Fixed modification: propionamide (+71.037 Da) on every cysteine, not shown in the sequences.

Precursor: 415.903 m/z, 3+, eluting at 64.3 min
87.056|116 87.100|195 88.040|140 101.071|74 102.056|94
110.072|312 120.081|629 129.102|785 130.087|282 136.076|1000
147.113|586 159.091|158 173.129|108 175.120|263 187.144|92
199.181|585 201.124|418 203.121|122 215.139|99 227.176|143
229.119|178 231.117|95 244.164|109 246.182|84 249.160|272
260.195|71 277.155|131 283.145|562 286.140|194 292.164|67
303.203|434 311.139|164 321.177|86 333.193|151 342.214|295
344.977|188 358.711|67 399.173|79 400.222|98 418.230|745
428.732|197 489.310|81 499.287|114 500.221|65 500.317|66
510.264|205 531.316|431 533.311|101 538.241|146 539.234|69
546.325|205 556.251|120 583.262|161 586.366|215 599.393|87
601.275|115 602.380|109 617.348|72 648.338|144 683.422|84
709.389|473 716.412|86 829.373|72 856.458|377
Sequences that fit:
#1 LLYFYKPSSK (prob. 99%)
Monoisotopic mass: 1244.6805 Da
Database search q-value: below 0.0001
Organism: Homo sapiens
Neutral mass: 1244.687 Da
Stretches of unproven order: none
Identified fragments: 147.113 -> y1, 321.177 -> y3, 418.230 -> y4, 546.325 -> y5, 709.389 -> y6, 856.458 -> y7, 428.732 -> y7++, 510.264 -> y8++, 227.176 -> b2, 129.102 -> y1-H2O, 130.087 -> y1-NH3, 400.222 -> y4-H2O, 199.181 -> a2, 120.081 -> immonium F, 136.076 -> immonium Y

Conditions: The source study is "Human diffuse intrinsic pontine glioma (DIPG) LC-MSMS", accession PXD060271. Species of origin: Homo sapiens. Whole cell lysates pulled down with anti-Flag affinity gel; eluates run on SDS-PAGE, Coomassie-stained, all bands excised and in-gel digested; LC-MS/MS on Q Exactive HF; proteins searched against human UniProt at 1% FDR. Protein digestion was performed with trypsin. Run on Q Exactive HF, fragmented with HCD.